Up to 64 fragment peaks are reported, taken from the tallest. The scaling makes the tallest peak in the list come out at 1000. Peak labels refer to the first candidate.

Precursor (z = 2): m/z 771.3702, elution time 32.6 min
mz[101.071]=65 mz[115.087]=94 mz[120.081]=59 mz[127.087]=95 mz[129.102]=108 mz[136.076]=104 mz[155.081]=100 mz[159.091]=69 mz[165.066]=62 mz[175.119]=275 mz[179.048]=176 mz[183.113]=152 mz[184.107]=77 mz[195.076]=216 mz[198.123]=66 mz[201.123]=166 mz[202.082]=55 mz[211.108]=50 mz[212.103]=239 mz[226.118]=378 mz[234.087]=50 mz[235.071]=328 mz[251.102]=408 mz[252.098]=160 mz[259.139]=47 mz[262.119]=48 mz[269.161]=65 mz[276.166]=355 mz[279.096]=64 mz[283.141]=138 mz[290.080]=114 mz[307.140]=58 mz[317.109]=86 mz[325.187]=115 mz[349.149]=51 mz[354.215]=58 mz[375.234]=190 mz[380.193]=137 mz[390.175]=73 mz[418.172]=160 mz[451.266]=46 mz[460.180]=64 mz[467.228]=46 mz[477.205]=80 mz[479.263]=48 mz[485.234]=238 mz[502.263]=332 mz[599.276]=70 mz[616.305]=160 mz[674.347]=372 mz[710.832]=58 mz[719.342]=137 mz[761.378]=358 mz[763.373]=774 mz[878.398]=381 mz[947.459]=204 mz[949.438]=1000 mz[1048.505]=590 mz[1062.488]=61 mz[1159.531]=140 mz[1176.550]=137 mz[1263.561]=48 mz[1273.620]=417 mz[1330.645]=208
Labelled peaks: 175.119 (y1+ +R), 276.166 (y2+ +T), 502.263 (y4+ +PE), 616.305 (y5+ +N), 763.373 (y6+ +F), 878.398 (y7+ +D), 949.438 (y8+ +A), 1048.505 (y9+ +V), 1273.620 (y11+ +PQ), 1330.645 (y12+ +G), 212.103 (b2+ +NP), 259.139 (y2-NH3+), 485.234 (y4-NH3+), 599.276 (y5-NH3+), 1159.531 (y10-NH3+), 195.076 (b2-NH3+), 252.098 (b3-NH3+), 349.149 (b4-NH3+), 477.205 (b5-NH3+), 184.107 (a2+), 127.087 (internal PG-CO), 155.081 (internal PG), 198.123 (internal PQ-CO), 226.118 (internal PQ), 262.119 (internal FN), 283.141 (internal GPQ), 325.187 (internal PQV), 380.193 (internal PGPQ), 479.263 (internal PGPQV), 101.071 (Q immonium), 120.081 (F immonium)
Matches: {"NPGPQVADFNPETR": 0.99}
Modifications: none | Molecular formula: C66H100N20O23 | Stretches of unproven order: N1-P2, P4-Q5, P11-E12

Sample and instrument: Experimental condition: run type: standard. The experiment used HCD for fragmentation. These are synthetic peptides, not a digest.